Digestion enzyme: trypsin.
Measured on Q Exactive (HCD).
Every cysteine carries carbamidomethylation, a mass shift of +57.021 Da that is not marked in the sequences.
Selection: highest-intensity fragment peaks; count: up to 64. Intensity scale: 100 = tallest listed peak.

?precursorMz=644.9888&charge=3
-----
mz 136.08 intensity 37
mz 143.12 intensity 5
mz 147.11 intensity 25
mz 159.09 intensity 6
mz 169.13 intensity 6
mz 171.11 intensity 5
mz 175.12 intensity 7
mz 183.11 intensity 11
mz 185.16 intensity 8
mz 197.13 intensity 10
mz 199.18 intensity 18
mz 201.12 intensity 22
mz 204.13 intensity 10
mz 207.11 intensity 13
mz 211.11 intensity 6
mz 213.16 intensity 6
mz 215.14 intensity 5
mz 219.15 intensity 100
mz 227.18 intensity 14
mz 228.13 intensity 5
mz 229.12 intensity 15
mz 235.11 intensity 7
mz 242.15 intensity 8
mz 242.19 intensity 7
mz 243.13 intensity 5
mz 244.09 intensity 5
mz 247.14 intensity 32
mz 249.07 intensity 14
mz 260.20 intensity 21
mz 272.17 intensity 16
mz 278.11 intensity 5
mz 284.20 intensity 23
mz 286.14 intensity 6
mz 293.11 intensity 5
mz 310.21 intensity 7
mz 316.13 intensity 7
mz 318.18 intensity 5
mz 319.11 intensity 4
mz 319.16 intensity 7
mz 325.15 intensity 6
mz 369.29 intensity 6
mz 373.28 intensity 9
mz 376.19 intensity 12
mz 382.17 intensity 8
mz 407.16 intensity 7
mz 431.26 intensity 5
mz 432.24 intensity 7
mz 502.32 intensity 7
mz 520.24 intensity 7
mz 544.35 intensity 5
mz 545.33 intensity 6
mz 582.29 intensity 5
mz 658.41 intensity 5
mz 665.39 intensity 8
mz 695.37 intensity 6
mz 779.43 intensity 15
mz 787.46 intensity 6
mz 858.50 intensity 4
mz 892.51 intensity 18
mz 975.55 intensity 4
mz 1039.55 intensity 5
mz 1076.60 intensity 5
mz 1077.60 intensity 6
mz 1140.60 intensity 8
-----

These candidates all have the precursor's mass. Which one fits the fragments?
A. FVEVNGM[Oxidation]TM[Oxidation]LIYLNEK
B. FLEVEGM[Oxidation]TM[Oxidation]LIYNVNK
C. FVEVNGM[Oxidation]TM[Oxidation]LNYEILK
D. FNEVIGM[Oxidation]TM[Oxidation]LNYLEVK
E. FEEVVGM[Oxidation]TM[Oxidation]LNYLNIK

Result: C, FVEVNGM[Oxidation]TM[Oxidation]LNYEILK. b and y ions matched in the spectrum: 7 for A, 2 for B, 11 for C, 1 for D and 2 for E.

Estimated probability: 99%
Ion assignments: 147.11 y1 +K; 260.20 y2 +L; 373.28 y3 +I; 502.32 y4 +E; 665.39 y5 +Y; 779.43 y6 +N; 892.51 y7 +L; 1039.55 y8 +M[Oxidation]; 1140.60 y9 +T; 247.14 b2 +FV; 376.19 b3 +E; 242.19 y2-H2O; 975.55 y8-CH4SO; 1076.60 y9-CH4SO; 219.15 a2; 199.18 internal IL-CO; 201.12 internal VE-CO; 211.11 internal VE-H2O; 215.14 internal EI-CO; 227.18 internal IL; 228.13 internal LN; 229.12 internal VE; 243.13 internal EI; 278.11 internal NY; 293.11 internal YE; 319.11 internal NGM[Oxidation]; 407.16 internal NYE; 520.24 internal LNYE; 136.08 imm(Y); 1077.60 y9-CH4SO isotope